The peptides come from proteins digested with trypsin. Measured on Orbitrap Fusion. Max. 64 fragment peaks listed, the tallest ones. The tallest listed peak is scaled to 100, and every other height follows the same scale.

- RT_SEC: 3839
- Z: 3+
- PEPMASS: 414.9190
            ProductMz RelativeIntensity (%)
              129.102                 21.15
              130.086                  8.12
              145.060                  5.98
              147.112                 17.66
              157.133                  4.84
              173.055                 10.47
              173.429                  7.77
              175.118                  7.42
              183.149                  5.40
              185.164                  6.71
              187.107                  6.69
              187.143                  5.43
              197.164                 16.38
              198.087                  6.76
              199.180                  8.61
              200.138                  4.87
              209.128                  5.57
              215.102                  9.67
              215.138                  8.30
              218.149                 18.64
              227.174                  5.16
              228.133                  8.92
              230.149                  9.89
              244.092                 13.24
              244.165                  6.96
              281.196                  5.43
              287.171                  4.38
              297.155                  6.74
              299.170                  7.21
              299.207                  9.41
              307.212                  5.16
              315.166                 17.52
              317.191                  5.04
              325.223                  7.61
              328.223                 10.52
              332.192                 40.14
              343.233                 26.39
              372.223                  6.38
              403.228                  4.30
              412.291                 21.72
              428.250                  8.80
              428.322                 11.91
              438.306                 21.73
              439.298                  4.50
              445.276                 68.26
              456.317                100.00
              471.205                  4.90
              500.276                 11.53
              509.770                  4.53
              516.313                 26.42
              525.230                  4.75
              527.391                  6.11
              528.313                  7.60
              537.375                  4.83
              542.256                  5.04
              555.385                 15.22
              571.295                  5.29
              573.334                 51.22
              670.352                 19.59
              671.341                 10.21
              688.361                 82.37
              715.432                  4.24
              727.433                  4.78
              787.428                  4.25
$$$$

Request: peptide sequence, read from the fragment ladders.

Precursor neutral mass is 1241.735 Da (m/z 414.9190, charge state 3+).

Starting from water plus a proton (19.018), the y series reads from the C-terminus:
y1 147.112: +128.094 = K
y2 218.149: +71.037 = A
y3 332.192: +114.043 = N
y4 445.276: +113.084 = L/I
y5 516.313: +71.037 = A
y6 573.334: +57.021 = G
y7 688.361: +115.027 = perhaps D
y8 787.428: +99.067 = V
From the last y ion up to MH+: 455.31 = an unassigned stretch

Series: b; read from: N-terminus; start: a proton (1.007):
b2 230.149: +229.142 = a mass that would fit K + T
b3 343.233: +113.084 = L/I
b4 456.317: +113.084 = L/I
b5 555.385: +99.068 = V
b7 727.433: +172.048 = a mass that would fit D + G

From these steps alone: [229.142]LLV[115.027]GALNAK. Leu and Ile weigh the same, so both are written L.

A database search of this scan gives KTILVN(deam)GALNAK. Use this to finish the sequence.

229.142: KT, 229.143 by calculation
115.027: N(deam), 115.027 by calculation
Its calculated mass is 1241.734 Da, and the precursor gives 1241.735.

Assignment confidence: very high
Ion assignments: {"y_1-H2O": 129.102, "y_1-NH3": 130.086, "N(deam)G-CO internal": 145.060, "y_1": 147.112, "N(deam)G internal": 173.055, "VN(deam)-CO internal": 187.107, "TI-CO internal": 187.143, "IL-CO internal": 199.180, "y_2-H2O": 200.138, "VN(deam) internal": 215.102, "TI internal": 215.138, "y_2": 218.149, "IL internal": 227.174, "LN internal": 228.133, "b_2": 230.149, "N(deam)GA internal": 244.092, "y_6++": 287.171, "ALN internal": 299.170, "y_3-NH3": 315.166, "b_3-H2O": 325.223, "TIL internal": 328.223, "y_3": 332.192, "b_3": 343.233, "y_4-NH3": 428.250, "a_4": 428.322, "b_4-H2O": 438.306, "y_4": 445.276, "b_4": 456.317, "y_5": 516.313, "a_5": 527.391, "b_5-H2O": 537.375, "b_5": 555.385, "y_6": 573.334, "y_7-NH3": 671.341, "y_7": 688.361, "b_7": 727.433, "y_8": 787.428}